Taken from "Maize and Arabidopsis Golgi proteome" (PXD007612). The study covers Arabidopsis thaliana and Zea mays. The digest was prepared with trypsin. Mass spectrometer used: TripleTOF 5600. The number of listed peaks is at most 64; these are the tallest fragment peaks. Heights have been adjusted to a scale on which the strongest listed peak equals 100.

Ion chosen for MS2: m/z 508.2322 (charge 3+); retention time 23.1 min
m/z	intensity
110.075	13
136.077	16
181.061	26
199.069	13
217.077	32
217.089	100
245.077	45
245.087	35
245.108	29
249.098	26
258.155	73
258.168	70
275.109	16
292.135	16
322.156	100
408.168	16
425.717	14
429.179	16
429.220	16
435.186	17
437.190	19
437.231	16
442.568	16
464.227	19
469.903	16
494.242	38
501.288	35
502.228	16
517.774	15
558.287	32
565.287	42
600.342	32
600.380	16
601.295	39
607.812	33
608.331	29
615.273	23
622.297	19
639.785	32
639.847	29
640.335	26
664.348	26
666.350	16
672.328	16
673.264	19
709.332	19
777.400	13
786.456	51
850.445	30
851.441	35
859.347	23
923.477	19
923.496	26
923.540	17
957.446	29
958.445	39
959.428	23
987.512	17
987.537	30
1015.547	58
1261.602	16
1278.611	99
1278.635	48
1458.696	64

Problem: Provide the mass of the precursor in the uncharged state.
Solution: The calculation (m/z − 1.00728) × 3 returns 1521.675 Da.

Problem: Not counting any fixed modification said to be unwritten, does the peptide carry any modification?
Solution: Yes. To report: oxidation on M10.

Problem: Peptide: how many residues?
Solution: 11 residues.

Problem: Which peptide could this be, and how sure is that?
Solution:
  DEYQHWVKDM[+15.9949]R (prob. 99%)

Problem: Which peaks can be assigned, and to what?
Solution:
ion	m/z
imm. H	110.075
imm. Y	136.077
a(2)	217.077
b(2)	245.077
y(2)-CH4SO	258.155
y(2)	322.156
y(6)++	425.717
y(3)	437.190
y(7)++	494.242
y(4)-CH4SO	501.288
prec-H2O+++	502.228
y(8)++	558.287
y(4)	565.287
y(5)-CH4SO	600.342
b(9)++	601.295
y(9)-CH4SO++	607.812
internal YQHW	615.273
y(9)++	639.785
y(5)	664.348
b(5)	673.264
y(6)	850.445
b(6)	859.347
y(7)-CH4SO	923.496
b(7)	958.445
y(7)	987.512
y(9)-NH3	1261.602
y(9)	1278.611